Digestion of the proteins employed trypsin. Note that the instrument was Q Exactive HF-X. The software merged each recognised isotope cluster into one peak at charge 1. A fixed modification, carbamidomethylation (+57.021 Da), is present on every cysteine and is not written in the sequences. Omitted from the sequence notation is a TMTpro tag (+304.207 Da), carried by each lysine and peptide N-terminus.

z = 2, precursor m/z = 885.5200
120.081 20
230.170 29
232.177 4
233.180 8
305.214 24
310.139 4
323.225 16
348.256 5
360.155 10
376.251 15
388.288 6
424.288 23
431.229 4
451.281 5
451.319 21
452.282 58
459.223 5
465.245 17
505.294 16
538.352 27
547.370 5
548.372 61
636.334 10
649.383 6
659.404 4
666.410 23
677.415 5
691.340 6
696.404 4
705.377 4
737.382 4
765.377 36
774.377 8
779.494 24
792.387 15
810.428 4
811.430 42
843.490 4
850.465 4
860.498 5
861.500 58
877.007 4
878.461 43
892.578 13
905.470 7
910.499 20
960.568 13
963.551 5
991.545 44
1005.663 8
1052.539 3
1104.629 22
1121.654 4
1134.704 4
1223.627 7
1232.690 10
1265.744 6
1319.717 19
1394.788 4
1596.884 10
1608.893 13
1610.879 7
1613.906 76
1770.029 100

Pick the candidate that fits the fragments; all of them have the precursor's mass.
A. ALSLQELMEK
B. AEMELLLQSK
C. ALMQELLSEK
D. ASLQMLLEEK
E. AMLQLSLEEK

Best fit: B
Number of matched b and y ions: 4 for A, 18 for B, 4 for C, 4 for D and 4 for E.

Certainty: almost certain, 99%
Assigned peaks: 451.319 y1, 538.352 y2, 666.410 y3, 779.494 y4, 892.578 y5, 1005.663 y6, 1134.704 y7, 1265.744 y8, 1394.788 y9, 376.251 b1, 505.294 b2, 636.334 b3, 765.377 b4, 878.461 b5, 991.545 b6, 1104.629 b7, 1232.690 b8, 1319.717 b9, 649.383 y3-NH3, 348.256 a1, 737.382 a4, 850.465 a5, 963.551 a6, 877.007 p-NH3 2+, 1770.029 p, 305.214 tag ion